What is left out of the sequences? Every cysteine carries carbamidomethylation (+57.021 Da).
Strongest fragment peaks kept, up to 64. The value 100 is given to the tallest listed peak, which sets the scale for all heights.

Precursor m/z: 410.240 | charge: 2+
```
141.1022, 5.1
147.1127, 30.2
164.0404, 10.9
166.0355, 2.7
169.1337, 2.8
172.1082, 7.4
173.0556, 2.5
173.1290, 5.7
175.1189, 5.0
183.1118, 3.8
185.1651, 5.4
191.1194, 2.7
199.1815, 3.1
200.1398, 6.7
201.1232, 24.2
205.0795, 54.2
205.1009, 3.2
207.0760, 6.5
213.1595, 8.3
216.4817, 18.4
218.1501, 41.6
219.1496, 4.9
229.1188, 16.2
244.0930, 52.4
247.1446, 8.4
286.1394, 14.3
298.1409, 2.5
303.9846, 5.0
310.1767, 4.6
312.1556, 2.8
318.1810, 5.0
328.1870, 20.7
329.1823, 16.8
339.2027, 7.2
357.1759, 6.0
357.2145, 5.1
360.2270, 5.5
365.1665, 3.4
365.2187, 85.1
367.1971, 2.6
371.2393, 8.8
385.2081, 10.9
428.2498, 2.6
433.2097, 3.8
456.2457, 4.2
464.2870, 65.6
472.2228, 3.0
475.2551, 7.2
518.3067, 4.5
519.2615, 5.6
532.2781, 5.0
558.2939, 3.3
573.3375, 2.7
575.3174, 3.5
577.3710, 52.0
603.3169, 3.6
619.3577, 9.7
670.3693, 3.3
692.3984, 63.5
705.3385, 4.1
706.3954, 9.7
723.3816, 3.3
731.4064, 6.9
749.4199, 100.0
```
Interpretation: LSTFPVR, 90%
Calculated monoisotopic mass: 818.4650 Da
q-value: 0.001
From protein: Nuclear pore complex protein Nup133 (NUP133, F1MM55)
Residues: 624-630
Organism: Bos taurus
Order not shown by the fragments: P5-V6
Peak identities: 173.1290 (a2) | 175.1189 (y1) | 183.1118 (b2-H2O) | 201.1232 (b2) | 310.1767 (y5++) | 371.2393 (y3) | 518.3067 (y4) | 619.3577 (y5) | 706.3954 (y6)
Probable second peptide in the scan: AGDLVFAK, 2+, precursor 410.73. Ions: 147.1127 (y1) | 218.1501 (y2) | 244.0930 (b3) | 357.1759 (b4) | 365.2187 (y3) | 456.2457 (b5) | 464.2870 (y4) | 577.3710 (y5) | 603.3169 (b6) | 692.3984 (y6) | 749.4199 (y7)

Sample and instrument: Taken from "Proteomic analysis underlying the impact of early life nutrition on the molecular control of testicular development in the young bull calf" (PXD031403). The sample originates from Bos taurus. Recorded for this sample: material: testes parenchyma. The proteins were cleaved with trypsin. Measured on Q Exactive (HCD).